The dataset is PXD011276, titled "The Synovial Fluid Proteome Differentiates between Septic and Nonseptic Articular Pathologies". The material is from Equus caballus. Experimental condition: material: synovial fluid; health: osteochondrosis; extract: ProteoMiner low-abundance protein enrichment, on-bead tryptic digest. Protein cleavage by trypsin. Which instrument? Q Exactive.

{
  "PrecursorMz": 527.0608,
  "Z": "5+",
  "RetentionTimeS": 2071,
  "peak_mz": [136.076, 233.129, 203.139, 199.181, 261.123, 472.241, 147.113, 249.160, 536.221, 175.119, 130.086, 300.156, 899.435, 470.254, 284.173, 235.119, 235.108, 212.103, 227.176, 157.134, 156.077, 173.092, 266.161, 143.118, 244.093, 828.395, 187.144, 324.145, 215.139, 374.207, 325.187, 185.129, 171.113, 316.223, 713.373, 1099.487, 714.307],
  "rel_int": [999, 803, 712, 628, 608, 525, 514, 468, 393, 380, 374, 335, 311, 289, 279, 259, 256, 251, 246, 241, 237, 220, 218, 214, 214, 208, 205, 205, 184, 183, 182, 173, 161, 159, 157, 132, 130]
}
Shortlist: {"SSSHHPHTEVFPYILADDKWHK": "highly likely, 90%"}
PTMs: none
Molecular formula: C121H171N33O34
Share of listed intensity explained: 38%
Precursor neutral mass: 2630.268 Da
Order not shown by the fragments: S1-H5, P6-V10, F11-L15, D18-K19
Fragment ions:
m/z 130.086: y1-NH3
m/z 136.076: immonium Y
m/z 147.113: y1
m/z 244.093: b3-H2O
m/z 266.161: y2-H2O
m/z 284.173: y2
m/z 300.156: internal-LAD
m/z 374.207: internal-PYI
m/z 470.254: y3
m/z 536.221: b5
m/z 713.373: y5
m/z 828.395: y6
m/z 899.435: y7
m/z 1099.487: b10